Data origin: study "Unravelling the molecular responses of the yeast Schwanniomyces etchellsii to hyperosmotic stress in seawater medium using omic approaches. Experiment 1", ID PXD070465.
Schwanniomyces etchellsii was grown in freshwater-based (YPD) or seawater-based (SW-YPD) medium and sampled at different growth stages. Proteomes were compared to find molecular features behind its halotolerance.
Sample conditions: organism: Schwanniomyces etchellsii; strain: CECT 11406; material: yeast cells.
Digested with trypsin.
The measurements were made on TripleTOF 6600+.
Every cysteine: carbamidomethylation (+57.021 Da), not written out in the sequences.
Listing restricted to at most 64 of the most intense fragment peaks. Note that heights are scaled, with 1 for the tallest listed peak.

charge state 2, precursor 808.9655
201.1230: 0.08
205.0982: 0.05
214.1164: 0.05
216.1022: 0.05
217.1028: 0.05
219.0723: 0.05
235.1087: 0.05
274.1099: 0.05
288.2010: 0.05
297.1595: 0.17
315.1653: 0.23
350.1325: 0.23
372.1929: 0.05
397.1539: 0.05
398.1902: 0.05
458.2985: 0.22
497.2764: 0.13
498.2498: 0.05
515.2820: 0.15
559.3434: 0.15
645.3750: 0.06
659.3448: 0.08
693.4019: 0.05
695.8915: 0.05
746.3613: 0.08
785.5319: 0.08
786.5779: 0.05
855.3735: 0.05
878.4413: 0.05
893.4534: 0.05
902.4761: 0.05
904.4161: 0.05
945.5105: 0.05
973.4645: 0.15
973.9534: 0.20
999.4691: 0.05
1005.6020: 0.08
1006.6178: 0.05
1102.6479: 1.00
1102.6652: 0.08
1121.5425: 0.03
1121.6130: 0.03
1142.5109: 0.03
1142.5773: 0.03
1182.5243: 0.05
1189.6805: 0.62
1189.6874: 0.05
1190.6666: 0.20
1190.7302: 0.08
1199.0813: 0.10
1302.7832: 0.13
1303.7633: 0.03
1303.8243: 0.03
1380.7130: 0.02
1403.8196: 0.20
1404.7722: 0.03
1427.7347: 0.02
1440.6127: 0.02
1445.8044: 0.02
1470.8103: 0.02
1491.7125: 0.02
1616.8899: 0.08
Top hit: VNTLSPGYILTPLTK
Chance of being right: 99%
Formula: C75H125N17O22
Theoretical neutral mass: 1615.9185 Da
Measured neutral mass: 1615.916 Da
Peak annotations: 201.1230 -> internal-LS; 214.1164 -> b2+; 297.1595 -> b3-H2O+; 315.1653 -> b3+; 458.2985 -> y4+; 497.2764 -> b5-H2O+; 498.2498 -> b5-NH3+; 515.2820 -> b5+; 559.3434 -> y5+; 693.4019 -> y13-H2O++; 945.5105 -> b9+; 1005.6020 -> y9+; 1102.6479 -> y10+; 1189.6805 -> y11+; 1302.7832 -> y12+; 1403.8196 -> y13+; 1470.8103 -> b14+